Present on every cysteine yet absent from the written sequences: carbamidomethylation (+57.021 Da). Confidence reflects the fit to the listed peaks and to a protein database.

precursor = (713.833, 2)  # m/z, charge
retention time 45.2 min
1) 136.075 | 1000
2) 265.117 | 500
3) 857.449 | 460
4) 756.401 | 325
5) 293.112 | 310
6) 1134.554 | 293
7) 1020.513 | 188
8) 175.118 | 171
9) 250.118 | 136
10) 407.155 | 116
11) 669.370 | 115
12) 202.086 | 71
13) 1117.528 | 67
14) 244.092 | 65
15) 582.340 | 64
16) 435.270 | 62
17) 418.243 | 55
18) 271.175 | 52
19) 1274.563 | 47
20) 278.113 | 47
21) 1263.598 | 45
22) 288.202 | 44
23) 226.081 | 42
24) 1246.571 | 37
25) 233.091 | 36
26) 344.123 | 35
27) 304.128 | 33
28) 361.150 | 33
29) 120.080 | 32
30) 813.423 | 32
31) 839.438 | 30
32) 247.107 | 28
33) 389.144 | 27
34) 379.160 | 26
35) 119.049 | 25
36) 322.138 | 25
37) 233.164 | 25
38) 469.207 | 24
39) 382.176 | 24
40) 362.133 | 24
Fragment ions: 120.08 -> immonium F, 136.08 -> immonium Y, 175.12 -> y1, 226.08 -> internal-EN-H2O, 244.09 -> internal-EN, 250.12 -> internal-NY-CO, 265.12 -> a2, 271.18 -> y2-NH3, 278.11 -> internal-NY, 288.20 -> y2, 293.11 -> b2, 304.13 -> internal-SSF-H2O, 322.14 -> internal-SSF, 379.16 -> a3, 382.18 -> internal-SFF, 389.14 -> b3-H2O, 407.16 -> b3, 418.24 -> y3-NH3, 435.27 -> y3, 469.21 -> internal-SSFF, 582.34 -> y4, 669.37 -> y5, 756.40 -> y6, 839.44 -> y7-H2O, 857.45 -> y7, 1020.51 -> y8, 1117.53 -> y9-NH3, 1134.55 -> y9, 1246.57 -> y10-NH3, 1263.60 -> y10
Proposed sequence: YENYTSSFFIR (0.99)
Formula: C67H91N15O20 | Calculated monoisotopic mass: 1425.6565 Da | Intensity explained: 93% | Backbone bonds with an ion: 10 of 10 | Observed mass: 1425.651 Da | Residues the ladder does not order: none

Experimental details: Sample conditions: run type: standard. The experiment used HCD for fragmentation. Sample: chemically synthesised peptides.